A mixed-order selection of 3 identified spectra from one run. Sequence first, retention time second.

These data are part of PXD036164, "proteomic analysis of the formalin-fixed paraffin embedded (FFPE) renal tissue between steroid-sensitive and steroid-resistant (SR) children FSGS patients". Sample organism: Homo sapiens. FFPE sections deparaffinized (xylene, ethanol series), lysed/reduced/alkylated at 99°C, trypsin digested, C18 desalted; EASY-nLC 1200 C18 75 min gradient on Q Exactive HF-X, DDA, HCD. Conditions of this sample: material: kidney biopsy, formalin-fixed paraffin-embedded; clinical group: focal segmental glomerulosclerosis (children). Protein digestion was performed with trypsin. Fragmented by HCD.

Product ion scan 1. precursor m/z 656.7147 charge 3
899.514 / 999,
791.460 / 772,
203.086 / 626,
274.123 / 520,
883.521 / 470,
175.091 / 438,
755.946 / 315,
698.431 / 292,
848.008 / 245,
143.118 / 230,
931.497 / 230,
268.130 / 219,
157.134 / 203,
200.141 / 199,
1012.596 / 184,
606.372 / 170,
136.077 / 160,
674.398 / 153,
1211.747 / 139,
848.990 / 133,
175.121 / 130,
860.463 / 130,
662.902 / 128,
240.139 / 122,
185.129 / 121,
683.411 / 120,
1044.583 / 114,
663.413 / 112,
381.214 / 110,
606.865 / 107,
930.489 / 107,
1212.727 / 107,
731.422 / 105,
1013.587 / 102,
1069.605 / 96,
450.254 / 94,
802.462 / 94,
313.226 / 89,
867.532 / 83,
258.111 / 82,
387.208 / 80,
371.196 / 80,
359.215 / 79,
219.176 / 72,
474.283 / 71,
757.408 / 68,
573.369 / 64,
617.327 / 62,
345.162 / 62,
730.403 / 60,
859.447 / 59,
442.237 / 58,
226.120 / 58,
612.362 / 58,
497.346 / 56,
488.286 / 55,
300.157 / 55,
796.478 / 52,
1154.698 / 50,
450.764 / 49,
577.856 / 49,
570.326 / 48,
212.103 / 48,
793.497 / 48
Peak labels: {"175.121": "y1 +R", "474.283": "y3 +LW", "674.398": "y5 +TV", "802.462": "y6 +Q", "899.514": "y7 +P", "450.254": "y7++", "1012.596": "y8 +I", "1154.698": "y9 +K[+14.0157]", "577.856": "y9++", "1211.747": "y10 +G", "606.372": "y10++", "662.902": "y11++ +L", "698.431": "y12++ +A", "755.946": "y13++ +D", "791.460": "y14++ +A", "848.008": "y15++ +I", "883.521": "y16++ +A", "203.086": "b2 +AM", "274.123": "b3 +A", "387.208": "b4 +I", "1069.605": "b11", "175.091": "a2", "359.215": "a4", "157.134": "int AI-CO", "185.129": "int AI", "200.141": "int GK[+14.0157]", "226.120": "int PQ", "258.111": "int ADA", "300.157": "int IAD", "313.226": "int LGK[+14.0157]", "371.196": "int AIAD"}
Leading candidate: AMAIADALGK[+14.0157]IPQTVLWR
Conf.: 90%
RT: 68.2 min

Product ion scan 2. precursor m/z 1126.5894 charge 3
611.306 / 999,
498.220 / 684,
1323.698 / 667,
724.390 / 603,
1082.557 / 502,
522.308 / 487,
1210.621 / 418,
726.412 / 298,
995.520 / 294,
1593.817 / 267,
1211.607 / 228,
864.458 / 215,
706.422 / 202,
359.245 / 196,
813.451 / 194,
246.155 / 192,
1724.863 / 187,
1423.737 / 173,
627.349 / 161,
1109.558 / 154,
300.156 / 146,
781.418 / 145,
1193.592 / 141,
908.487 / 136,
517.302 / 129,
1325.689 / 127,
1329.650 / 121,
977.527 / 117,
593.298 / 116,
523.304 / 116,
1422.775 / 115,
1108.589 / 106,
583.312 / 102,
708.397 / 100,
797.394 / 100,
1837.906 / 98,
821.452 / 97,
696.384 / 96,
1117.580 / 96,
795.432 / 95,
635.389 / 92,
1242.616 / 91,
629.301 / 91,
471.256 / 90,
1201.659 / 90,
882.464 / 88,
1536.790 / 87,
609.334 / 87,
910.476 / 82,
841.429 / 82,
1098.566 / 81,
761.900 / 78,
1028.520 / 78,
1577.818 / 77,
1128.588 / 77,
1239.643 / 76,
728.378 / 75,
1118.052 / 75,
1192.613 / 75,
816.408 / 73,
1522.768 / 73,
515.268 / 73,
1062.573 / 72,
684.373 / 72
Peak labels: {"246.155": "y2 +AR", "359.245": "y3 +L", "522.308": "y4 +Y", "635.389": "y5 +I", "706.422": "y6 +A", "821.452": "y7 +D", "908.487": "y8 +S", "995.520": "y9 +S", "1082.557": "y10 +S", "1210.621": "y11 +Q", "1323.698": "y12 +L", "1422.775": "y13 +V", "1536.790": "y14 +N", "1593.817": "y15 +G", "1724.863": "y16 +M", "471.256": "b6", "627.349": "b7 +K[+27.9949]", "726.412": "b8 +V", "813.451": "b9 +S", "1239.643": "b13", "1192.613": "y11-H2O", "1193.592": "y11-NH3", "910.476": "y17-H2O++", "609.334": "b7-H2O", "708.397": "b8-H2O", "795.432": "b9-H2O", "1522.768": "b16-H2O", "761.900": "b16-H2O++", "300.156": "int DAI"}
Leading candidate: AALSAGK[+27.9949]VSPETVDSVIMGNVLQSSSDAIYLAR
Conf.: 90%
RT: 71.6 min

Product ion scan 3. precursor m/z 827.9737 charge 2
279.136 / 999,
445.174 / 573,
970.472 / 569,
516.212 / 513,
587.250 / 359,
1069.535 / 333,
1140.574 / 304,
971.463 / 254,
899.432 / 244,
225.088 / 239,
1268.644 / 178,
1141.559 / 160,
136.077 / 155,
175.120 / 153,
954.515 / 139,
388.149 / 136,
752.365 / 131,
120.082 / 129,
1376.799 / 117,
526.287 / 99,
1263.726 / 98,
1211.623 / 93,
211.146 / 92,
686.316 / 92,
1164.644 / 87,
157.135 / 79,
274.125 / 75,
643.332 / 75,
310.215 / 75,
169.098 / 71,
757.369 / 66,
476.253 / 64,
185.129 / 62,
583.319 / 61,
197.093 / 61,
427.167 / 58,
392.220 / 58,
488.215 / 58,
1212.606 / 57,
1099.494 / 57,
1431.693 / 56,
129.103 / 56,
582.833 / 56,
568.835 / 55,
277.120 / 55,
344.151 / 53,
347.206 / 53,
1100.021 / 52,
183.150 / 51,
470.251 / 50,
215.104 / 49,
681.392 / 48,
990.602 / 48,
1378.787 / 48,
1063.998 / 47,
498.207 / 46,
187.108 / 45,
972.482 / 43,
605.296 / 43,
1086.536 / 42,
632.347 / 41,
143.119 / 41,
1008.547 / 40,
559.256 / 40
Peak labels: {"279.136": "y2 +PY", "392.220": "y3 +I", "274.125": "b2 +LC[+57.0215]", "643.332": "b6", "954.515": "b9 +PTL", "526.287": "b10++ +P", "1164.644": "b11 +L", "582.833": "b11++", "1263.726": "b12 +V", "1376.799": "b13 +I", "310.215": "int PLV", "136.077": "Y immonium"}
Leading candidate: LC[+57.0215]GPSKPTLPLVIPY
Conf.: 99%
RT: 61.7 min